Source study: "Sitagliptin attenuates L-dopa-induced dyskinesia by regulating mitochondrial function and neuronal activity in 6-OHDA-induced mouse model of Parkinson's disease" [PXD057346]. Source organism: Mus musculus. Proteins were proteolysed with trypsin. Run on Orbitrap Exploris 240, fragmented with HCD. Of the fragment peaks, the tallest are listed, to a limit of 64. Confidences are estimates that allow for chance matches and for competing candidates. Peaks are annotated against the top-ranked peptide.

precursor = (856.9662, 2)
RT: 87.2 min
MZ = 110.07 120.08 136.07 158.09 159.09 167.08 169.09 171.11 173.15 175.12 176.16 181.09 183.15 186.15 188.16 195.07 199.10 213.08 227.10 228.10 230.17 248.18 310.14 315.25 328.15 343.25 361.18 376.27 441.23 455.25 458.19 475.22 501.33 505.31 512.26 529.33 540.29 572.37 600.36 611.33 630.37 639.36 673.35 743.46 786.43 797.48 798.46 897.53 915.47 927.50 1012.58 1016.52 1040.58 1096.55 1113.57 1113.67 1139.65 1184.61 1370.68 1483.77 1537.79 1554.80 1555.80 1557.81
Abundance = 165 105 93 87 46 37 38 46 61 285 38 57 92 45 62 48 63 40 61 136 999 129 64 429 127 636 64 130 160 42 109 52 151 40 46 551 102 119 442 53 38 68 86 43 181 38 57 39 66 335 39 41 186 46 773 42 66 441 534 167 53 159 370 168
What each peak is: 175.12 is y(1), 361.18 is y(3), 475.22 is y(4), 673.35 is y(6), 786.43 is y(7), 915.47 is y(8), 1016.52 is y(9), 1113.57 is y(10), 1184.61 is y(11), 1370.68 is y(12), 343.25 is b(1), 529.33 is b(2), 600.36 is b(3), 798.46 is b(5), 927.50 is b(6), 1040.58 is b(7), 1139.65 is b(8), 158.09 is y(1)-NH3, 458.19 is y(4)-NH3, 1096.55 is y(10)-NH3, 315.25 is a(1), 501.33 is a(2), 572.37 is a(3), 1012.58 is a(7), 169.09 is internal AP, 171.11 is internal PT-CO, 181.09 is internal PT-H2O, 199.10 is internal PT, 310.14 is internal PTE-H2O, 328.15 is internal PTE, 441.23 is internal PTEL, 540.29 is internal PTELV, 639.36 is internal PTELVV, 159.09 is Imm-W, 230.17 is whole tag
Putative IDs:
1) (+229.16)-LWAPTELVVNGER: 0.99
PTMs: a TMT 6/10/11-plex tag on the N-terminus
Theoretical neutral mass: 1711.9460 Da
Mass error: -16.4 ppm
Cleavages seen: 11 of 12
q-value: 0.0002
Measured neutral mass: 1711.918 Da
Order not fixed by the main ion series: G11-E12